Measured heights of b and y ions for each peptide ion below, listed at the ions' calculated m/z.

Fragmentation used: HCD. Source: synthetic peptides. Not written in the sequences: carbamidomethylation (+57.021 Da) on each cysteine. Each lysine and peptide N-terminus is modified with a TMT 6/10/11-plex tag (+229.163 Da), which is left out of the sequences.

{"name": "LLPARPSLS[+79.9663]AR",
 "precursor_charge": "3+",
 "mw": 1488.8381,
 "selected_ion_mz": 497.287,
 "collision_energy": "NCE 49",
 "data": [[175.119, 599, "y1"], [246.156, 140, "y2"], [343.254, 999, "b1"], [390.768, 100, "b5^2+"], [439.295, 10, "b6^2+"], [456.338, 979, "b2"], [482.811, 80, "b7^2+"], [539.353, 60, "b8^2+"], [553.391, 30, "b3"], [624.428, 80, "b4"]]}

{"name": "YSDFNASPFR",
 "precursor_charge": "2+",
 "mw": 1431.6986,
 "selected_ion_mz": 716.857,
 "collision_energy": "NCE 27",
 "data": [[175.119, 340, "y1"], [393.234, 250, "b1"], [419.240, 110, "y3"], [480.266, 80, "b2"], [506.272, 90, "y4"], [577.309, 80, "y5"], [595.292, 999, "b3"], [691.352, 80, "y6"], [742.361, 70, "b4"], [838.421, 869, "y7"], [856.404, 100, "b5"], [927.441, 140, "b6"], [953.448, 70, "y8"], [1014.473, 370, "b7"], [1040.480, 240, "y9"], [1258.594, 60, "b9"]]}

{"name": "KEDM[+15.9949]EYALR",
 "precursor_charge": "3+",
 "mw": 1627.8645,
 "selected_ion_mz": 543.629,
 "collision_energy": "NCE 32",
 "data": [[175.119, 30, "y1"], [416.252, 70, "b3^2+"], [522.303, 999, "y4"], [554.291, 20, "b5^2+"], [635.823, 10, "b6^2+"], [671.342, 30, "b7^2+"], [727.884, 20, "b8^2+"]]}

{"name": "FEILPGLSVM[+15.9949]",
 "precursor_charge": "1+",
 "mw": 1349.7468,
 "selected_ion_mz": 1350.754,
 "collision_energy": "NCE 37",
 "data": [[166.053, 30, "y1"], [265.122, 10, "y2"], [377.239, 110, "b1"], [506.281, 999, "b2"], [619.365, 729, "b3"], [732.449, 440, "b4"], [829.502, 20, "b5"], [886.524, 70, "b6"], [999.608, 30, "b7"], [1086.640, 20, "b8"]]}

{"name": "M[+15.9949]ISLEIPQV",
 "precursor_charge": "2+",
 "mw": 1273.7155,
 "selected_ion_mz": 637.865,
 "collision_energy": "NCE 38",
 "data": [[246.145, 200, "y2"], [343.198, 949, "y3"], [377.206, 130, "b1"], [456.282, 10, "y4"], [490.290, 90, "b2"], [577.322, 140, "b3"], [690.406, 170, "b4"], [819.448, 999, "b5"], [932.532, 240, "b6"]]}

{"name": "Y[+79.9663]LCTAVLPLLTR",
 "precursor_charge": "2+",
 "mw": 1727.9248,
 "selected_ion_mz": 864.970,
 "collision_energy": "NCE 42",
 "data": [[175.119, 949, "y1"], [276.167, 240, "y2"], [389.251, 200, "y3"], [473.200, 999, "b1"], [502.335, 60, "y4"], [586.284, 330, "b2"], [599.388, 739, "y5"], [712.472, 290, "y6"], [746.315, 230, "b3"], [811.540, 150, "y7"], [847.362, 200, "b4"], [882.577, 210, "y8"], [918.399, 539, "b5"], [983.625, 170, "y9"], [1017.468, 529, "b6"], [1130.552, 230, "b7"], [1143.655, 200, "y10"], [1256.740, 180, "y11"], [1554.820, 50, "b11"]]}

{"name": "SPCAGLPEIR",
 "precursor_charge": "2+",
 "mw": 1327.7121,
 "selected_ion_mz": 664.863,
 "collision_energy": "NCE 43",
 "data": [[175.119, 679, "y1"], [288.203, 999, "y2"], [317.202, 619, "b1"], [417.246, 20, "y3"], [514.298, 240, "y4"], [574.286, 120, "b3"], [627.382, 40, "y5"], [645.323, 100, "b4"], [684.404, 100, "y6"], [702.344, 569, "b5"], [755.441, 120, "y7"], [815.428, 300, "b6"], [915.472, 90, "y8"], [1012.524, 360, "y9"], [1041.524, 80, "b8"]]}

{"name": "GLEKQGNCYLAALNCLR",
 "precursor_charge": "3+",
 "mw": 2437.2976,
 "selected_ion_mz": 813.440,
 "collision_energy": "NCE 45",
 "data": [[175.119, 999, "y1"], [287.192, 779, "b1"], [288.203, 240, "y2"], [400.276, 539, "b2"], [443.792, 250, "b4^2+"], [448.234, 100, "y3"], [507.821, 210, "b5^2+"], [529.318, 619, "b3"], [536.332, 130, "b6^2+"], [562.277, 140, "y4"], [593.353, 380, "b7^2+"], [673.369, 549, "b8^2+"], [675.361, 130, "y5"], [746.398, 250, "y6"], [754.900, 360, "b9^2+"], [811.442, 200, "b10^2+"], [817.435, 320, "y7"], [930.519, 160, "y8"], [1093.582, 130, "y9"], [1253.613, 70, "y10"], [1424.677, 60, "y12"]]}

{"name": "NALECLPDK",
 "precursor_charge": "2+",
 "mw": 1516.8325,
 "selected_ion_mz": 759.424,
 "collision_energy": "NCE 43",
 "data": [[344.213, 839, "b1"], [376.276, 999, "y1"], [415.250, 899, "b2"], [431.239, 90, "y5^2+"], [491.303, 70, "y2"], [528.334, 460, "b3"], [588.355, 669, "y3"], [657.377, 539, "b4"], [701.440, 90, "y4"], [817.408, 350, "b5"], [861.470, 60, "y5"], [930.492, 60, "b6"], [990.513, 30, "y6"], [1103.597, 20, "y7"], [1142.571, 20, "b8"], [1174.634, 10, "y8"]]}

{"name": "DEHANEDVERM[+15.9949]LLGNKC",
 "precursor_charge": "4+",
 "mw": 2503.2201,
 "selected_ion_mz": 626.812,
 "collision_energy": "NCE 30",
 "data": [[179.048, 130, "y1"], [268.657, 10, "y2^2+"], [306.153, 999, "b3^2+"], [325.678, 10, "y3^2+"], [341.672, 340, "b4^2+"], [345.197, 230, "b1"], [354.189, 20, "y4^2+"], [398.693, 350, "b5^2+"], [410.731, 20, "y5^2+"], [463.214, 210, "b6^2+"], [474.240, 280, "b2"], [475.558, 40, "b10^3+"], [520.728, 200, "b7^2+"], [524.570, 110, "b11^3+"], [536.306, 90, "y2"], [562.265, 130, "b12^3+"], [570.262, 30, "b8^2+"], [599.959, 40, "b13^3+"], [618.841, 30, "y8^2+"], [618.967, 20, "b14^3+"], [634.783, 20, "b9^2+"], [650.349, 50, "y3"], [656.981, 20, "b15^3+"], [682.336, 40, "b4"], [683.363, 40, "y9^2+"], [707.371, 200, "y4"], [720.684, 20, "y16^3+"], [732.897, 50, "y10^2+"], [776.067, 30, "b16^3+"], [786.352, 10, "b11^2+"], [790.410, 80, "y11^2+"], [820.455, 30, "y5"], [842.894, 30, "b12^2+"], [854.932, 60, "y12^2+"], [899.436, 10, "b13^2+"], [911.953, 100, "y13^2+"], [947.472, 40, "y14^2+"]]}

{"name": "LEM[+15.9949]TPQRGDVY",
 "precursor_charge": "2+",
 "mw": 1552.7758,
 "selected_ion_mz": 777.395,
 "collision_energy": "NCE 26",
 "data": [[343.254, 250, "b1"], [472.297, 250, "b2"], [551.300, 250, "b7^2+"], [637.324, 999, "b9^2+"], [686.858, 375, "b10^2+"], [720.380, 250, "b4"], [834.410, 375, "y7"], [1082.494, 125, "y9"], [1211.536, 125, "y10"]]}